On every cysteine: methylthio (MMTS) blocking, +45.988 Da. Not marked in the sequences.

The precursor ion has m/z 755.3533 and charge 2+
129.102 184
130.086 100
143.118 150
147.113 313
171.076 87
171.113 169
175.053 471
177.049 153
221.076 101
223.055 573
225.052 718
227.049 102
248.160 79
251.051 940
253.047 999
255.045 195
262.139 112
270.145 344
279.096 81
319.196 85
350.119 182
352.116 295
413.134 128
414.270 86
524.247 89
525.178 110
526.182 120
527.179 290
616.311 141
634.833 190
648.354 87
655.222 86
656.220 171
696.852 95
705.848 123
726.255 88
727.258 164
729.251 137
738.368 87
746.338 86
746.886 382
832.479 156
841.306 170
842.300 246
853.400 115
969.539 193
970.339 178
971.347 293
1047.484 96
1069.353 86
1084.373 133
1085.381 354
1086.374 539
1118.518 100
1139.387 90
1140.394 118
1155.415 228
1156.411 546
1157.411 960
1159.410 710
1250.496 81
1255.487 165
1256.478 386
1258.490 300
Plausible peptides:
1. YDIAGHSGDGYNIK (prob. 90%)
Elemental formula: C66H96N18O23; Calculated mass: 1508.6896 Da; Error: +1.6 ppm; Backbone bonds with an ion: 6 of 13; Protein match: von Willebrand factor A domain-containing protein 8 (Vwa8, A0A0G2K3W1); Protein's organism: Rattus norvegicus; Precursor neutral mass: 1508.692 Da
Ions assigned:
  147.113 y_1
  853.400 y_8
  1047.484 y_10
  524.247 y_10^2+
  1118.518 y_11
  616.311 y_12^2+
  279.096 b_2
  1250.496 b_12
  129.102 y_1-H2O
  130.086 y_1-NH3
  746.338 precursor-H2O^2+

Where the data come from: Taxon: Rattus norvegicus. Recorded for this sample: strain: BXH6 recombinant inbred; material: liver; genotype: Tuft1 nonsense mutant. Proteins were cut into peptides with trypsin. Instrument and fragmentation method: Orbitrap Exploris 480, HCD.